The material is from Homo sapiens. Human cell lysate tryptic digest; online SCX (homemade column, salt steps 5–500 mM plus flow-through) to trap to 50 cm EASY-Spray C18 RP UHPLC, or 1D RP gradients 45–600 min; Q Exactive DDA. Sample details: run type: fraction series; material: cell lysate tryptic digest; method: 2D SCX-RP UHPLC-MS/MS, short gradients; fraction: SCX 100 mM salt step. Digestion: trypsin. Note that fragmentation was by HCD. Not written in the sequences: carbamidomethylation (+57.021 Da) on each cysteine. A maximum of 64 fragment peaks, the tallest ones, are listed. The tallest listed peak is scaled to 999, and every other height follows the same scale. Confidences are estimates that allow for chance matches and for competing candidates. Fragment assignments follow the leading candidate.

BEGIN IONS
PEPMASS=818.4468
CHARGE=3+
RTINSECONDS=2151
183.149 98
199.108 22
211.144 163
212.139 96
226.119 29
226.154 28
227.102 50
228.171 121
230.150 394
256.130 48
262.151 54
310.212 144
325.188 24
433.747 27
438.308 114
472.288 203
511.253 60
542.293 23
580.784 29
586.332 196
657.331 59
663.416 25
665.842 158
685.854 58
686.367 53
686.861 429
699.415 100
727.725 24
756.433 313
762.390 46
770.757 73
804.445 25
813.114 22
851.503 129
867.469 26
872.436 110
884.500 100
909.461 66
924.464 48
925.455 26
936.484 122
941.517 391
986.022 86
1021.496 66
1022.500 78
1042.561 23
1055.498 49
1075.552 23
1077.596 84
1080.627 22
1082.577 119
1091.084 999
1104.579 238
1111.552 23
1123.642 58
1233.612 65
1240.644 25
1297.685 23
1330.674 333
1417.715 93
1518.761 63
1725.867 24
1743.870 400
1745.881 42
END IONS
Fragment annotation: 262.151 y2 +SR, 472.288 y4 +PI, 586.332 y5 +N, 699.415 y6 +I, 756.433 y7 +G, 884.500 y8 +Q, 941.517 y9 +G, 1104.579 y10 +Y, 1233.612 y11 +E, 1330.674 y12 +P, 665.842 y12++, 1417.715 y13 +S, 1518.761 y14 +T, 1743.870 y16 +PQ, 872.436 y16++, 936.484 y17++ +K, 986.022 y18++ +V, 1042.561 y19++ +I, 1091.084 y20++ +P, 727.725 y20+++, 1123.642 b10, 867.469 y8-NH3, 433.747 y8-H2O++, 657.331 y12-NH3++, 1725.867 y16-H2O, 1082.577 y20-NH3++, 256.130 b2-NH3, 183.149 internal-PI-CO, 199.108 internal-PE-CO, 211.144 internal-PI, 226.119 internal-PQ, 226.154 internal-KP, 227.102 internal-PE, 228.171 internal-VK, 310.212 internal-PIV, 325.188 internal-INP, 438.308 internal-KPIV, 511.253 internal-PQTSP, 663.416 internal-PIVKPQ
Best hit: (+43.01)-TKPIVKPQTSPEYGQGINPISR
Confidence in the match: 99%
PTMs: carbamylation on the N-terminus | Elemental formula: C108H177N31O34 | Calculated monoisotopic mass: 2452.3074 Da | Precursor mass error: +4.5 ppm | Matched intensity: 73% | Bonds covered: 17 of 21 | Protein match: Double-stranded RNA-binding protein Staufen homolog 1 (STAU1, O95793) | Residues: 269-290 | Precursor neutral mass: 2452.319 Da | Residues whose order the peaks leave open: T1-K2, P7-Q8, P19-I20, S21-R22